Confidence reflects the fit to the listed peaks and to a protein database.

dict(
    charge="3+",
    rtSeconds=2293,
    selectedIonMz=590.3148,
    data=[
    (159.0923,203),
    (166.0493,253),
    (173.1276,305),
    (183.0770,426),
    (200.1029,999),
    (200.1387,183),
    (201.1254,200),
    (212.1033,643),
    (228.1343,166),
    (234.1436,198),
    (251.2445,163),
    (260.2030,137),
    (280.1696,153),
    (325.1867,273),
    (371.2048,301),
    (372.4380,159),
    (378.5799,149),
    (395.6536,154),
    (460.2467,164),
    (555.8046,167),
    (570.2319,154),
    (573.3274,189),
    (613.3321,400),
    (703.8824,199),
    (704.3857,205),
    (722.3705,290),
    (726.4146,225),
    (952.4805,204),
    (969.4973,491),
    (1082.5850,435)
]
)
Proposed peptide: AQYPNILNEIIEHSK [confident, 99%]
Chemical formula: C79H125N21O25
Monoisotopic mass: 1767.9155 Da
Precursor mass error: +4.0 ppm
Explained intensity: 65%
Backbone bonds with an ion: 8 of 14
Neutral mass: 1767.923 Da
Residues whose order the peaks leave open: A1-Q2, P4-I6, N8-E9, I11-E12, S14-K15
Labelled peaks: 234.14 y2 | 371.20 y3 | 613.33 y5 | 726.41 y6 | 969.50 y8 | 1082.59 y9 | 703.88 y12++ | 200.10 b2 | 952.48 y8-NH3 | 183.08 b2-NH3 | 200.14 internal NI-CO | 212.10 internal PN | 228.13 internal NI | 325.19 internal PNI | 704.39 y12++ isotope

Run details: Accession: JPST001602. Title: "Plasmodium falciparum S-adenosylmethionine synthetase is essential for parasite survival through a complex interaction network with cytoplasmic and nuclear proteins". Biotin labelling (50 µM); streptavidin bead enrichment; SP3 tryptic digestion; nanoLC on HSS-T3 C18 with a 40-min gradient; Orbitrap Exploris 480 positive-mode DDA Top10; label-free quantification in MaxQuant; three technical replicates. Sample details: organism: Plasmodium falciparum; strain: NF54; extract: streptavidin pull-down of biotinylated proteins; method: nanoLC-MS/MS Orbitrap Exploris 480 DDA positive mode. Digested with trypsin. For these spectra the fragmentation method was HCD.